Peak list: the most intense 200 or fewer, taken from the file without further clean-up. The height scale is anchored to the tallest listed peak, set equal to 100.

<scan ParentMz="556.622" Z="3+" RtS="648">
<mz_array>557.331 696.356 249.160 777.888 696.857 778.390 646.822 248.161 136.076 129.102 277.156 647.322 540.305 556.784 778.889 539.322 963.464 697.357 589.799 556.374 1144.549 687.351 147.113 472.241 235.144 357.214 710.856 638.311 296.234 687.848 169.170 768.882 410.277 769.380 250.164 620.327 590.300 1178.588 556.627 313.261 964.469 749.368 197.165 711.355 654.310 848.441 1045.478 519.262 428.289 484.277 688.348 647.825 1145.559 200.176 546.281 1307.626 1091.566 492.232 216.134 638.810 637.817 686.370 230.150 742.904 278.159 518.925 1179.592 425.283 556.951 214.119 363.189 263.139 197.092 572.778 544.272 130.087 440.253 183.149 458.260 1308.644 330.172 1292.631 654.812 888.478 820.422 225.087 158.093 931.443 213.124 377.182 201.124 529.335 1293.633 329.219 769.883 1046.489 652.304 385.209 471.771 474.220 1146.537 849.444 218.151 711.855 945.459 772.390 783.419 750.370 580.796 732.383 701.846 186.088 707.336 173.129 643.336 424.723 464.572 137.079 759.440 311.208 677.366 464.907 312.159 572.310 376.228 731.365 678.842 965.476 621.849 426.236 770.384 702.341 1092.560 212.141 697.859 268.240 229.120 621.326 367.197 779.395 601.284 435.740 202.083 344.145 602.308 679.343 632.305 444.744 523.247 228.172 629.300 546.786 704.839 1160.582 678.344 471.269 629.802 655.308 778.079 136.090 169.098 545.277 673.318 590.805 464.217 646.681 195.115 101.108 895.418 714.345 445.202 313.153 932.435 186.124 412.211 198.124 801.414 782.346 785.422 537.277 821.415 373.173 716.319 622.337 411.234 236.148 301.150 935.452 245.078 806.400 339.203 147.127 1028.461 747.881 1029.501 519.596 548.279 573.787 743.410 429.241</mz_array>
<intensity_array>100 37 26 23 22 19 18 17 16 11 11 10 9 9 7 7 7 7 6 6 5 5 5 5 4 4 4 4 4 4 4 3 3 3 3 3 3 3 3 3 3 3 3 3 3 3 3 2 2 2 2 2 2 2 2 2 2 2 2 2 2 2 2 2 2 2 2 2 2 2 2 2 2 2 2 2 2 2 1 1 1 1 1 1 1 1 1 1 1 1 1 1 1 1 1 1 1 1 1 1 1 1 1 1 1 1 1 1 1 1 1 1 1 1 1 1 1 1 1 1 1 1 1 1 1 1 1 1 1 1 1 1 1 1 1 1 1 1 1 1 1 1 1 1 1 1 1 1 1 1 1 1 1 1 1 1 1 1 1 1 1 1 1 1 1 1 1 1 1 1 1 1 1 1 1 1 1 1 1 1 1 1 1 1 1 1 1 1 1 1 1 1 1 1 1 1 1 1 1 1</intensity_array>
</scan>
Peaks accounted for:
mz,ion
101.108,immonium K
129.102,y1-H2O
130.087,y1-NH3
136.076,immonium Y
137.079,immonium Y 13C
147.113,y1
186.124,internal VN-CO
198.124,internal SK-H2O
201.124,internal VE-CO
202.083,internal NS
214.119,internal VN
216.134,internal SK
229.120,internal VE
230.150,y2-H2O
235.144,internal YV-CO
236.148,internal YV-CO 13C
245.078,internal ED
248.161,y2
249.160,a2
250.164,a2 13C
263.139,internal YV
277.156,b2
278.159,b2 13C
301.150,internal VNS
339.203,internal VEK-H2O
344.145,internal DVE
357.214,internal VEK
363.189,y3
373.173,internal KED
376.228,b3
377.182,internal YVN
424.723,y7^2
445.202,internal NSKD
464.217,internal YVNS
464.572,y12^3
464.907,y12^3 13C
472.241,internal KDVE
474.220,y4-H2O
492.232,y4
518.925,y13^3
519.262,y13^3 13C
519.596,y13^3 13C2
537.277,y9-H2O^2
546.281,y9^2
546.786,y9^2 13C
556.627,parent^3
580.796,y10-H2O^2
589.799,y10^2
590.300,y10^2 13C
590.805,y10^2 13C2
602.308,y5-H2O
620.327,y5
621.326,y5 13C
637.817,y11-H2O^2
638.311,y11-NH3^2
638.810,y11-NH3^2 13C
646.822,y11^2
647.322,y11^2 13C
647.825,y11^2 13C2
687.351,y12-H2O^2
687.848,y12-H2O^2 13C
688.348,y12-H2O^2 13C2
696.356,y12^2
696.857,y12^2 13C
697.357,y12^2 13C2
697.859,y12^2 13C3
701.846,b12-H2O^2
710.856,b12^2
711.355,b12^2 13C
711.855,b12^2 13C2
731.365,y6-H2O
749.368,y6
750.370,y6 13C
768.882,y13-H2O^2
769.380,y13-H2O^2 13C
769.883,y13-H2O^2 13C2
770.384,y13-H2O^2 13C3
777.888,y13^2
778.390,y13^2 13C
778.889,y13^2 13C2
779.395,y13^2 13C3
820.422,b7
848.441,y7
849.444,y7 13C
945.459,y8-H2O
963.464,y8
964.469,y8 13C
965.476,y8 13C2
1091.566,y9
1092.560,y9 13C
1160.582,y10-H2O
1178.588,y10
1179.592,y10 13C
1292.631,y11
1293.633,y11 13C
Suggested sequence: IYVNSKDVEKEDTK
Confidence: high, 99%
Modified residues: none | Backbone bonds with an ion: 13 of 13 | Source protein: TonB-dependent receptor protein:Formate dehydrogenase, subunit FdhD (MMP1233, Q6LXW3) | Taxon: Methanococcus maripaludis | Stretches of unproven order: none

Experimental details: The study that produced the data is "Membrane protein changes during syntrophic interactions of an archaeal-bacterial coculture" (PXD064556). Organisms in this study: Nitratidesulfovibrio vulgaris str. Hildenborough and Methanococcus maripaludis S2. Sample details: treatment: monoculture; material: whole cells; medium: CCMA medium, anaerobic, 37 °C; time: stationary phase. Proteolytic enzyme: trypsin. Data were collected with HCD fragmentation on Orbitrap Exploris 480.